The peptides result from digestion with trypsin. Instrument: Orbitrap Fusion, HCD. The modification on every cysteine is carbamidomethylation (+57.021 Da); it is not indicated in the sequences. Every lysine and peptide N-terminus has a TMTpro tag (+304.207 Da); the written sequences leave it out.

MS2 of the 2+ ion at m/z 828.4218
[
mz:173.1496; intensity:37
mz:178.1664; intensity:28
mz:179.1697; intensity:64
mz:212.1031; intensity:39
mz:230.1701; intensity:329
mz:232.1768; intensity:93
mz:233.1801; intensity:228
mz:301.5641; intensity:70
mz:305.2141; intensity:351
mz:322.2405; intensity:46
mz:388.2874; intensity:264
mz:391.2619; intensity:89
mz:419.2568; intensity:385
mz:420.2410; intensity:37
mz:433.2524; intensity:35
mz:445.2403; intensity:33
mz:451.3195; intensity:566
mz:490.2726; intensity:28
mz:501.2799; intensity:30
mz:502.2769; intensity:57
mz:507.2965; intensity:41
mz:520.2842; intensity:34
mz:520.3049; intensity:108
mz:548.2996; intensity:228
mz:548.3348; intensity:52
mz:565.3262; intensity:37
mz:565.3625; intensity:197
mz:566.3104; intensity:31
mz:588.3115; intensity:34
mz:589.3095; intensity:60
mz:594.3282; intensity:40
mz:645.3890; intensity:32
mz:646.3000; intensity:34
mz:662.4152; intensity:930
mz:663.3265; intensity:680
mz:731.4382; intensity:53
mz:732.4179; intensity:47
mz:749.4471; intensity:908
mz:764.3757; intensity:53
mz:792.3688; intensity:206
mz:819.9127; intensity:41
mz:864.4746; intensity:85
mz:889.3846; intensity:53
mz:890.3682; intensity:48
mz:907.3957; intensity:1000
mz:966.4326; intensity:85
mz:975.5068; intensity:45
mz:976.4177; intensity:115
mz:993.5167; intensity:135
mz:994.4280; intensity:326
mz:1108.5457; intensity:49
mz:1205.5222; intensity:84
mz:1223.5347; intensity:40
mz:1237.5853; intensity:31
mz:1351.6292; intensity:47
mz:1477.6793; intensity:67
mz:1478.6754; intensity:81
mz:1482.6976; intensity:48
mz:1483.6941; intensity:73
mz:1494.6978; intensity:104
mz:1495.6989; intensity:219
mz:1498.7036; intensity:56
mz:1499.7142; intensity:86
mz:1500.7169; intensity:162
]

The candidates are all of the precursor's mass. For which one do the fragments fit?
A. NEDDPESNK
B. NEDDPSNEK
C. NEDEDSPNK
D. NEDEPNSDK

Answer: C, NEDEDSPNK. Count the b and y ions that match: 9 for A, 8 for B, 15 for C and 10 for D.

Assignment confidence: 0.99
Matched peaks: 212.1031: int(PN), 305.2141: whole tag, 391.2619: a(1), 419.2568: b(1), 451.3195: y(1), 520.3049: a(2), 548.2996: b(2), 548.3348: y(2)-NH3, 565.3625: y(2), 645.3890: y(3)-NH3, 646.3000: b(3)-NH3, 662.4152: y(3), 663.3265: b(3), 731.4382: y(4)-H2O, 732.4179: y(4)-NH3, 749.4471: y(4), 764.3757: a(4), 792.3688: b(4), 819.9127: precursor-NH3^2, 864.4746: y(5), 889.3846: b(5)-H2O, 890.3682: b(5)-NH3, 907.3957: b(5), 966.4326: a(6), 975.5068: y(6)-H2O, 976.4177: b(6)-H2O, 993.5167: y(6), 994.4280: b(6), 1108.5457: y(7), 1205.5222: b(8), 1237.5853: y(8)